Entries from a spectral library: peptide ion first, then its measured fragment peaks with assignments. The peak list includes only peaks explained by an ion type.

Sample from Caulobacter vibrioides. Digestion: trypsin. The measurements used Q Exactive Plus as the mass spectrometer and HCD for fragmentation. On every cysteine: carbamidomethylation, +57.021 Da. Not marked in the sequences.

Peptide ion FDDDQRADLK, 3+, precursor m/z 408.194
74.061	121	y1++
84.045	140	imm Q-NH3
84.081	373	imm K-NH3
86.097	258	imm L/I
88.040	39	imm D
101.071	11	imm Q
101.108	42	imm K
112.087	27	imm R-NH3
120.081	999	imm F
129.102	406	y1-H2O+
130.086	224	y1-NH3+
147.113	339	y1+
235.107	37	a2+
242.186	16	y2-H2O+
260.197	127	y2+
263.102	17	b2+
365.714	16	y6++
423.227	10	y7++
471.232	80	internal DQRA
480.742	12	y8++
538.252	36	y9++
How sure: 99%